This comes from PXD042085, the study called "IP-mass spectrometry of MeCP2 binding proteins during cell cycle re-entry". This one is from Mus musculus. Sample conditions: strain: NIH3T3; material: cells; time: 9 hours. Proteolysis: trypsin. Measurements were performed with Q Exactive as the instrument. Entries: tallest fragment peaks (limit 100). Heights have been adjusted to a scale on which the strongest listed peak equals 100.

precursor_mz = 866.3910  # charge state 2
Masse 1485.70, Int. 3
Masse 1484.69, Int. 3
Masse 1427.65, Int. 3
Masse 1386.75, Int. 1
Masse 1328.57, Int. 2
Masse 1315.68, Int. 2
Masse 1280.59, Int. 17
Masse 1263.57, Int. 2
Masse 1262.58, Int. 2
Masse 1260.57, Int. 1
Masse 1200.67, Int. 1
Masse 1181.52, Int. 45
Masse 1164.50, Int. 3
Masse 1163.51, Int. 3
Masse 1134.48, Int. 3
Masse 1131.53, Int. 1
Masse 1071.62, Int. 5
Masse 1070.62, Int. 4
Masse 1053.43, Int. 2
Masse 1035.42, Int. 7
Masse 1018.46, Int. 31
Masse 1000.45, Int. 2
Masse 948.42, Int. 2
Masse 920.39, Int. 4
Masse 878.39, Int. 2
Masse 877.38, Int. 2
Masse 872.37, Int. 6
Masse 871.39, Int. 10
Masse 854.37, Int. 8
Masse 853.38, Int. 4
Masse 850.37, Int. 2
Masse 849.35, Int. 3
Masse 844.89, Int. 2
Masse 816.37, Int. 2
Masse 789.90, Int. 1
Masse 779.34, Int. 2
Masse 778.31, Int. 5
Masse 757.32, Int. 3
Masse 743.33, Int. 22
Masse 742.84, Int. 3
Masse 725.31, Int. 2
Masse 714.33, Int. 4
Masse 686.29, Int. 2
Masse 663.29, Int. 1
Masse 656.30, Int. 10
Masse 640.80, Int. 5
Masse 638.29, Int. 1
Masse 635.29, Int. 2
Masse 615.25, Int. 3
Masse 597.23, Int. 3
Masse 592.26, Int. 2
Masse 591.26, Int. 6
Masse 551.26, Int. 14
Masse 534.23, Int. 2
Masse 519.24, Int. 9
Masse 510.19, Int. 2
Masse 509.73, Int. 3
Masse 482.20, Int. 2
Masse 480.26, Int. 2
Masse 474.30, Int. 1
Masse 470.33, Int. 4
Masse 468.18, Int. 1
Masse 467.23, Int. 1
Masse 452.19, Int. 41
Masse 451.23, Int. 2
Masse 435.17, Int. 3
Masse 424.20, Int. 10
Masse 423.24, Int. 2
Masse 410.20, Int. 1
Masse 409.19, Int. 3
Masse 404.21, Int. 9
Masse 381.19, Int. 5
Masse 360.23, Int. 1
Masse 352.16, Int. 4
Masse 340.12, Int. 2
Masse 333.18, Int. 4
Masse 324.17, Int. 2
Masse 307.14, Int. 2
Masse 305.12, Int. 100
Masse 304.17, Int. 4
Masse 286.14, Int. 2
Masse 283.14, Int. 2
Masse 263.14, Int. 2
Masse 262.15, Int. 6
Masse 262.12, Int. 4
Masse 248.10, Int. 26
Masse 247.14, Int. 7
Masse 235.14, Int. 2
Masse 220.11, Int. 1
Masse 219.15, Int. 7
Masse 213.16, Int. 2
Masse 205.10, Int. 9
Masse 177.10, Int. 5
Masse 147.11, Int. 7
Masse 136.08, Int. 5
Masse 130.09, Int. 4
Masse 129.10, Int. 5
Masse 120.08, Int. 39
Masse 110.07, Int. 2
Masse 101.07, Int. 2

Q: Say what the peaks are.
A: b3 (305.12) | y10 (1181.52) | b4 (452.19) | immonium F (120.08) | y9 (1018.46) | b2 (248.10) | y7 (743.33) | y11 (1280.59) | b5 (551.26) | y6 (656.30) | a4 (424.20) | y8 (871.39) | int. FG (205.10) | y4 (404.21) | y5 (519.24) | y8-NH3 (854.37) | y1 (147.11) | int. FV-CO (219.15) | int. FV (247.14) | y10++ (591.26) | int. FG-CO (177.10) | y11++ (640.80) | immonium Y (136.08) | y1-H2O (129.10) | y3 (333.18) | int. FGF (352.16) | y1-NH3 (130.09) | int. GFV (304.17) | b6 (714.33) | y8-H2O (853.38) | y10-NH3 (1164.50) | y13++ (742.84) | y12 (1427.65) | y9++ (509.73) | y13 M+1 (1485.70) | y10-H2O (1163.51) | y13 (1484.69) | int. VY (263.14) | y9-H2O (1000.45) | int. VY-CO (235.14) | immonium Q (101.07) | int. SHD (340.12) | y14++ (816.37) | b11 (1328.57) | y11-NH3 (1263.57) | int. FGFV (451.23) | y11-H2O (1262.58) | immonium H (110.07) | y6-H2O (638.29) | int. FVY (410.20) | int. QSHD (468.18) | int. GFVY (467.23) | a2 (220.11)

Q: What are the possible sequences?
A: {"[+43.0058]-GFGFVYFQSHDAADK": "90%"}

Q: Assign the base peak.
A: That peak, m/z 305.12, is b3: the first 3 residues (GFG), charge 1+.

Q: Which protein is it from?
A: Heterogeneous nuclear ribonucleoprotein A0 (Hnrnpa0, Q9CX86), residues 140 to 154.

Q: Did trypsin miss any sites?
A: It has none.